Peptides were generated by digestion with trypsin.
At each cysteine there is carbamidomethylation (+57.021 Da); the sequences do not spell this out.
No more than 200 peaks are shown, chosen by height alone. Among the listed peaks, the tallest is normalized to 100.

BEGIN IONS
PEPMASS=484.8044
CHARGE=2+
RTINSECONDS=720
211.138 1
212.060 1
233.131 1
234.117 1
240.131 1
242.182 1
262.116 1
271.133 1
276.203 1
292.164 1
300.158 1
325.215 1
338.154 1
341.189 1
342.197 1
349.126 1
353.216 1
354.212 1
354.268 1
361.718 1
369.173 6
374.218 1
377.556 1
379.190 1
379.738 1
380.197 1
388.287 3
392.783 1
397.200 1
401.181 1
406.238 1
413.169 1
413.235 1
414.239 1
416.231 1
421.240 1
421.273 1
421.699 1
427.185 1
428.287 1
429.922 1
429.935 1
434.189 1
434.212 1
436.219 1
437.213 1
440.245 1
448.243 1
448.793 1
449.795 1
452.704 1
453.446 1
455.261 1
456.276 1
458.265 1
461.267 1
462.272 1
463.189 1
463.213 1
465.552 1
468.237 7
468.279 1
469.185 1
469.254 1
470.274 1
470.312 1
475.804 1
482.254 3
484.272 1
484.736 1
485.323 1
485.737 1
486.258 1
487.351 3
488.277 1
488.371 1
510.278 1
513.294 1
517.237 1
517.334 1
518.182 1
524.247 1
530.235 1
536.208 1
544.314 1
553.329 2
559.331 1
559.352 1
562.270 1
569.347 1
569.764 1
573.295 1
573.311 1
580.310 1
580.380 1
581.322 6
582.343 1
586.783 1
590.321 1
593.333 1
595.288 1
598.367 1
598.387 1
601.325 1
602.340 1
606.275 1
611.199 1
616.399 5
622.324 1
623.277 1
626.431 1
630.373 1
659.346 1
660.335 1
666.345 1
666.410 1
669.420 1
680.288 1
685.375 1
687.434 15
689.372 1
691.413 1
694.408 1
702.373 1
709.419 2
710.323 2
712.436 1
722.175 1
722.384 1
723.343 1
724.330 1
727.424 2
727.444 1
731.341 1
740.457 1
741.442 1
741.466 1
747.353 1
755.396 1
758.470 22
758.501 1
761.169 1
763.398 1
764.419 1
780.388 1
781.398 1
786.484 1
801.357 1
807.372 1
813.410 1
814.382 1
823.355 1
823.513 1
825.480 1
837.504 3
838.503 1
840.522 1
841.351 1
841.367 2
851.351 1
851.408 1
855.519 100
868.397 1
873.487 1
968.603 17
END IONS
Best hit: IPAAEVLKK (prob. 0.99)
Elemental formula: C45H81N11O12
Theoretical neutral mass: 967.6066 Da
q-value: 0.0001
Precursor neutral mass: 967.594 Da
Order not fixed by the main ion series: none
Peaks accounted for:
| m/z | ion |
|---|---|
| 388.287 | y3 +LKK |
| 487.351 | y4 +V |
| 616.399 | y5 +E |
| 687.434 | y6 +A |
| 758.470 | y7 +A |
| 379.738 | y7++ |
| 855.519 | y8 +P |
| 211.138 | b2 +IP |
| 353.216 | b4 +AA |
| 482.254 | b5 +E |
| 581.322 | b6 +V |
| 694.408 | b7 +L |
| 598.387 | y5-H2O |
| 669.420 | y6-H2O |
| 740.457 | y7-H2O |
| 741.442 | y7-NH3 |
| 837.504 | y8-H2O |
| 553.329 | a6 |
| 666.410 | a7 |
| 475.804 | p-H2O++ |
| 968.603 | p |
| 240.131 | internal PAA |
| 242.182 | internal LK |
| 342.197 | internal EVL |
| 369.173 | internal PAAE |
| 413.235 | internal AEVL |
| 468.237 | internal PAAEV |
| 414.239 | internal AEVL isotope |
| 838.503 | y8-H2O isotope |